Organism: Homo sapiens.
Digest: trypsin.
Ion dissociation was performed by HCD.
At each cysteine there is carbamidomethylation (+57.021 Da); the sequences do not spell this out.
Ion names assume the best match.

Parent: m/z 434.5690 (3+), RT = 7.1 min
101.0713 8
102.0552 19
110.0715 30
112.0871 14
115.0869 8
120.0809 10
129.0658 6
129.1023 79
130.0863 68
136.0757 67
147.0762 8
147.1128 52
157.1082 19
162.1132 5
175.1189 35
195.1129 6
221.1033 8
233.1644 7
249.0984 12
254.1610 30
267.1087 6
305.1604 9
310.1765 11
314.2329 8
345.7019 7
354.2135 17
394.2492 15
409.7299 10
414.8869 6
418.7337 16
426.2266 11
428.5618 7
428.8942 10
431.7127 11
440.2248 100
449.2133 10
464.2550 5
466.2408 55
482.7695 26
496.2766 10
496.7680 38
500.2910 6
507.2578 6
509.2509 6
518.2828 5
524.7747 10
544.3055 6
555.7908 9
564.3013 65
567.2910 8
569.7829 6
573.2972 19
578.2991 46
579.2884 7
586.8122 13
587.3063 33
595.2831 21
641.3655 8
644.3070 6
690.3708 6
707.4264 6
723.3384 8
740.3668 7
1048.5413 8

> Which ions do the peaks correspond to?
y1 +K at 147.11; y2 +Y at 310.18; y5 +QRL at 707.43; y5^2 at 354.21; y6^2 +E at 418.73; y8 +PD at 1048.54; y8^2 at 524.77; y9^2 +P at 573.30; b2 +RP at 254.16; b4 +PD at 466.24; b5 +E at 595.28; b6 +Q at 723.34; b7^2 +R at 440.22; b8^2 +L at 496.77; b9^2 +Y at 578.30; y1-18 at 129.10; y1-17 at 130.09; y2-17^2 at 147.08; y5-17^2 at 345.70; y6-18^2 at 409.73; y9-18^2 at 564.30; b4-17 at 449.21; b7-17^2 at 431.71; b9-17^2 at 569.78; a5 at 567.29; parent-18^3 at 428.56; parent-17^3 at 428.89; internal-PP at 195.11; imm(Q) at 101.07; imm(E) at 102.06; imm(R-17) at 112.09; imm(Y) at 136.08

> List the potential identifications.
RPPDEQRLYK
Confidence in the match: 0.99

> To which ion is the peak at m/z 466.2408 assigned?
Ion b4 is the peak at m/z 466.2408: the first 4 residues (RPPD), charge 1+.

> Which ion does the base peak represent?
m/z: 440.2248 | Ion: b7^2 | Description: the first 7 residues (RPPDEQR), charge 2+

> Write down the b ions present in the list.
b2, b4, b5, b6, b7, b8 and b9.